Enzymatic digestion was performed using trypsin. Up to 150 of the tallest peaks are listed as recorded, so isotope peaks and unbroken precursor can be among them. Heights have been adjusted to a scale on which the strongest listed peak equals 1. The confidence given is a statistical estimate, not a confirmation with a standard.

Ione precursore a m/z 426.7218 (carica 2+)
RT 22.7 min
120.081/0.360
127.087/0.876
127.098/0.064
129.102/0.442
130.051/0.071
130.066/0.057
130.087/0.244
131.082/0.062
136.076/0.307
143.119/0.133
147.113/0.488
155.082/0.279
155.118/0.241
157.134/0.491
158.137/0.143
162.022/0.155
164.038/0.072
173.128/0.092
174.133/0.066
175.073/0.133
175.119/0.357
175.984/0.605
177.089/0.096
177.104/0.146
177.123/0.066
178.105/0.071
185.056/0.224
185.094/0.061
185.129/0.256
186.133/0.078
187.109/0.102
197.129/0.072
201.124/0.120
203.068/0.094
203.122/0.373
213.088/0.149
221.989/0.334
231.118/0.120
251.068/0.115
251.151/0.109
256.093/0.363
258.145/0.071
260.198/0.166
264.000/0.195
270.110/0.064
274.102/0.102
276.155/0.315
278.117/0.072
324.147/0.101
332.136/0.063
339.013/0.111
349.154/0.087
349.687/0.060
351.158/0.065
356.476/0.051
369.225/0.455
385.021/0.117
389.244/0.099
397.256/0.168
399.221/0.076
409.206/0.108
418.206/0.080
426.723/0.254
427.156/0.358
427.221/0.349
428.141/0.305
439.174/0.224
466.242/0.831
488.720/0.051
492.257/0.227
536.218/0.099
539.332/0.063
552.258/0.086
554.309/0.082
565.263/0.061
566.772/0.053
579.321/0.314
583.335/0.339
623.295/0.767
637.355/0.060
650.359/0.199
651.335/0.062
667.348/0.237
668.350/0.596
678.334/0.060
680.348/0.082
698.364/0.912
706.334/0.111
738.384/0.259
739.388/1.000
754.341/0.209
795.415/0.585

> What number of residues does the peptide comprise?
Its length is 7 residues.

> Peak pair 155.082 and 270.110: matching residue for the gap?
A difference of 115.028 is observed; it matches aspartate (D), residue mass 115.027.

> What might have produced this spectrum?
1. GPDWHLK (confidence 99%)

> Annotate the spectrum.
127.087: a2
129.102: y1-H2O
130.087: y1-NH3
147.113: y1
155.082: b2
260.198: y2
270.110: b3
349.687: y5++
397.256: y3
418.206: precursor-NH3++
426.723: precursor++
439.174: DWH internal
552.258: DWHL internal
583.335: y4
678.334: a6
680.348: y5-H2O
698.364: y5
706.334: b6
795.415: y6

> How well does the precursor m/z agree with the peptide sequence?
The m/z calculates to 426.7218, so the error is +0.1 ppm.

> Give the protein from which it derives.
Neuroblast differentiation-associated protein AHNAK (AHNAK, Q09666), residues 742 to 748.

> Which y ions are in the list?
y1, y2, y3, y4, y5 and y6.